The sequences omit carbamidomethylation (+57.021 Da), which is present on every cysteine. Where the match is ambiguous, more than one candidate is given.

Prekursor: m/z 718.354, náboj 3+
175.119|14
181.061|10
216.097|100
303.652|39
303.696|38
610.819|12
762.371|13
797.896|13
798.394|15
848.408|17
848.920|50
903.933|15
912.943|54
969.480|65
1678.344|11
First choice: SQIETATSDFDREKLQER (90%)
Chemical formula: C89H145N27O35
Calculated mass: 2152.0396 Da
Intensity explained: 68%
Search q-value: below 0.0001
Observed mass: 2152.040 Da
Stretches of unproven order: S1-Q2, T7-D9, F10-E17
Peak annotations: 216.097 b2, 969.480 y16^2, 912.943 y15^2, 848.408 y14^2, 798.394 y13^2 M+1, 903.933 y15-H2O^2, 175.119 y1, 797.896 y13^2, 762.371 y12^2, 610.819 y9^2

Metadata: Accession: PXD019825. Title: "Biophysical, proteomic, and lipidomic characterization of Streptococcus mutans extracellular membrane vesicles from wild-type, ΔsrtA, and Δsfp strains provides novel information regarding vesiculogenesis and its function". Taxonomy: Streptococcus mutans serotype C. Experimental condition: material: cytoplasmic membrane; medium: Terleckyj defined medium; genotype: wild type. Protein cleavage by trypsin. Measured on Q Exactive HF.